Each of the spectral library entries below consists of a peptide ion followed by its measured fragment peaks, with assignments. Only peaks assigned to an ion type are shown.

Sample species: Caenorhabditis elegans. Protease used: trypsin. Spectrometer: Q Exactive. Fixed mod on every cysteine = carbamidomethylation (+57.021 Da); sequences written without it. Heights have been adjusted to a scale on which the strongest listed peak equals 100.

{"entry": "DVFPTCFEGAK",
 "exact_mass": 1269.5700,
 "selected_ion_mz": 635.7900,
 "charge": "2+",
 "mz": [120.081, 129.102, 187.108, 215.102, 404.213, 455.211, 528.743, 551.284, 711.311, 812.362, 909.410, 1056.481],
 "intensity": [100, 35, 79, 55, 4, 59, 28, 3, 13, 19, 58, 11],
 "label": ["F immonium", "y1-H2O", "a2", "b2", "y4", "y8++", "y9++", "y5", "y6", "y7", "y8", "y9"]}
Reliability: 0.99

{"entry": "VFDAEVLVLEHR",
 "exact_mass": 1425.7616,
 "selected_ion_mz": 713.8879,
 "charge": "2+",
 "mz": [120.081, 175.119, 219.149, 247.145, 312.177, 316.115, 362.171, 415.181, 441.218, 463.183, 554.304, 562.250, 653.376, 661.325, 766.454, 865.529, 994.572, 1065.594, 1180.629],
 "intensity": [78, 48, 84, 39, 60, 21, 47, 11, 30, 7, 39, 31, 56, 8, 100, 73, 48, 29, 56],
 "label": ["F immonium", "y1", "a2", "b2", "y2", "internal-DAE", "b3", "internal-DAEV", "y3", "internal-FDAE", "y4", "b5", "y5", "b6", "y6", "y7", "y8", "y9", "y10"]}
Reliability: 0.99

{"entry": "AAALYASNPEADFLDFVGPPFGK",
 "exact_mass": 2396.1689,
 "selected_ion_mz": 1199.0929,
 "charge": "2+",
 "mz": [214.119, 235.108, 256.164, 299.208, 327.202, 413.167, 419.229, 448.258, 462.268, 490.269, 545.310, 561.302, 602.330, 701.402, 744.366, 762.365, 848.462, 963.491, 1076.581, 1223.642, 1338.669, 1409.710, 1635.817, 1749.838, 1836.873, 1837.881, 1907.886],
 "intensity": [22, 3, 4, 10, 18, 10, 12, 12, 11, 18, 45, 14, 100, 20, 5, 3, 24, 16, 4, 12, 13, 10, 70, 11, 12, 18, 4],
 "label": ["b3", "internal-YA", "internal-AAL", "a4", "b4", "internal-PEAD", "internal-AALY", "y4", "a5", "b5", "y5", "b6", "y6", "y7", "b8-H2O", "b8", "y8", "y9", "y10", "y11", "y12", "y13", "y15", "y16", "y17", "y17 iso1", "y18"]}
Reliability: 0.99